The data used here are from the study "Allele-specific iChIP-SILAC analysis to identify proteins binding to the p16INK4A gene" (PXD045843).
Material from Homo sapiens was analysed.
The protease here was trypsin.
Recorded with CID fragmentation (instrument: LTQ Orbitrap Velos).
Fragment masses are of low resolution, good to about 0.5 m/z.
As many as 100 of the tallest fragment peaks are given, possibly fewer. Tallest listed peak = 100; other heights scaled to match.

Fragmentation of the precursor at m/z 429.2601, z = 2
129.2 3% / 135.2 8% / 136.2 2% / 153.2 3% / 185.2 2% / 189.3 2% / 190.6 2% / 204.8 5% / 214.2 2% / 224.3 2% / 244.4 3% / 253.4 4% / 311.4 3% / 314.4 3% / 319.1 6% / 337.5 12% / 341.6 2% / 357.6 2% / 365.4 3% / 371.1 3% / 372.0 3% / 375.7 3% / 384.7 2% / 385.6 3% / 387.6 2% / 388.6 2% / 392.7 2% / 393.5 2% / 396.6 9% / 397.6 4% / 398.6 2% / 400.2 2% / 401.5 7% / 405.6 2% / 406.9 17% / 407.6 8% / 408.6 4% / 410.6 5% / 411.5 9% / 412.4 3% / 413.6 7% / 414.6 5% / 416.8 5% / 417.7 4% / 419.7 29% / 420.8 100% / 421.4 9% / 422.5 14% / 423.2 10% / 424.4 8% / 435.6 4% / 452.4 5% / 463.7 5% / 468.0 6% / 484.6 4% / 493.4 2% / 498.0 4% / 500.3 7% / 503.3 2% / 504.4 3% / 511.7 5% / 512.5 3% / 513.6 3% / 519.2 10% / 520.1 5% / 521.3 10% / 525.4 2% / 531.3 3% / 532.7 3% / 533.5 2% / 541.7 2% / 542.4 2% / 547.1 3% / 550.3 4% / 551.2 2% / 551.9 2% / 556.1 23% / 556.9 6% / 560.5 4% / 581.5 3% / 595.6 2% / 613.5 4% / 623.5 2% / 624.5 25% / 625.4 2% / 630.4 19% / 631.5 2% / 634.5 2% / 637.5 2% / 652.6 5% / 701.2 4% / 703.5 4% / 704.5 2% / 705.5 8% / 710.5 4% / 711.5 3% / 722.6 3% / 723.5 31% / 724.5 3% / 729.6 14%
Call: K(+6)VGDDIAK(+6) (prob. 0.98)
Mods: a heavy SILAC label on K1 and a heavy SILAC label on K8 | Molecular formula: C24[13C]12H64N10O13 | Theoretical neutral mass: 856.5057 Da | Precursor mass error: -0.1 ppm | Intensity explained: 17% | Bond coverage: 6 of 7 | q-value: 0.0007 | Source protein: Large ribosomal subunit protein uL11 (RPL12, P30050) | Residues: 41-48 | Precursor neutral mass: 856.506 Da
Interpreted peaks: y1 = 153.2, y2 = 224.3, y3 = 337.5, y4 = 452.4, y6 = 624.5, y7 = 723.5, b5 = 521.3, b6 = 634.5, y1-H2O = 135.2, b5-NH3 = 504.4, y6 M+1 = 625.4, y7 M+1 = 724.5